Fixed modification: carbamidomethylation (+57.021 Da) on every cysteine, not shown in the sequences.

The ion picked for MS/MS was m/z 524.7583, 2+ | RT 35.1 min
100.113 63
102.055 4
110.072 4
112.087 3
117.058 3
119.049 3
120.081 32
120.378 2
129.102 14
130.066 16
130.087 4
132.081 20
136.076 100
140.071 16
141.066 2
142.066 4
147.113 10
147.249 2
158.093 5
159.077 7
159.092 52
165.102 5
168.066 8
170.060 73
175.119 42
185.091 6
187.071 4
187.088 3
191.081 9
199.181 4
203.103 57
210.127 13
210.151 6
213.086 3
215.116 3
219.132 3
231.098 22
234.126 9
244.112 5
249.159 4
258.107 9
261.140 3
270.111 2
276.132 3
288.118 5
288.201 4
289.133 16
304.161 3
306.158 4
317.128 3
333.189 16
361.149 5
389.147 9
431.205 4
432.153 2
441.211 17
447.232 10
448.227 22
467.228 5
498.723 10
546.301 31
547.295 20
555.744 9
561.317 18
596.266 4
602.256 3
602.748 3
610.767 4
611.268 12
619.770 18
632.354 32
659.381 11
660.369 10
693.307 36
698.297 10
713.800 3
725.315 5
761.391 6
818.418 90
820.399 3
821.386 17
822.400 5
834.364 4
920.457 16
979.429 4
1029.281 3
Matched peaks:
E immonium	102.055
R-NH3 immonium	112.087
y1-NH3	158.093
y1	175.119
a2	203.103
b2-H2O	213.086
b2	231.098
GEA internal	258.107
b3-H2O	270.111
b3	288.118
y2	288.201
y3-NH3	431.205
y3	448.227
y4	561.317
y5	632.354
y6	761.391
y7	818.418
Candidate: TEGEAICIR
Confidence: secure, 99%
Lower-ranked matches: n/a
Formula: C42H73N13O16S
Calculated mass: 1047.5019 Da
Error: +0.1 ppm
Matched intensity: 28%
Backbone bonds with an ion: 7 of 8
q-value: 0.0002
Protein's organism: Clostridioides difficile
Order not fixed by the main ion series: T1-E2

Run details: Sampled organism(s): Clostridioides difficile 630. Conditions of this sample: strain: 630; material: spores; extract: total spore proteins, urea 8 M. Digested with trypsin. The spectra come from Q Exactive HF, and fragmentation was by HCD.